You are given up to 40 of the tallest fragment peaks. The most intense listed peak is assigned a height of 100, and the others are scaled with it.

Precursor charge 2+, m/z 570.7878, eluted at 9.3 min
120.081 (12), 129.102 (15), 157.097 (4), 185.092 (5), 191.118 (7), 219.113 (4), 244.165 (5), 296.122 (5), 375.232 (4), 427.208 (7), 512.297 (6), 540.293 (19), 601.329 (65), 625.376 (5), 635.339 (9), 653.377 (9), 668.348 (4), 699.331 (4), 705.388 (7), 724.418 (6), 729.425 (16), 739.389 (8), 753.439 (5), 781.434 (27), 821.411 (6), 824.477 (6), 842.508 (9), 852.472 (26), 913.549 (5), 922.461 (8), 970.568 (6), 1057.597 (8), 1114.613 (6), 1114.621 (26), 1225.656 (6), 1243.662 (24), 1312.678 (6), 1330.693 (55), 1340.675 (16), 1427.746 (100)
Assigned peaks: 635.34 is y6 | 821.41 is y7 +W | 922.46 is y8 +T | 219.11 is b2 +AF | 129.10 is y1-H2O | 191.12 is a2 | 120.08 is imm. F
Leading candidate: AFTWSSSLNK
Estimated confidence: very likely
Modifications: none; Elemental formula: C52H77N13O16; Explained intensity: 10%; Cleavages seen: 3 of 9; Order not shown by the fragments: A1-F2, S5-K10

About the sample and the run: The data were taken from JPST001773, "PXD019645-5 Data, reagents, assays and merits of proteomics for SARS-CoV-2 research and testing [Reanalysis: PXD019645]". Enzymatic digestion was performed using trypsin. Data were collected on Orbitrap Fusion Lumos.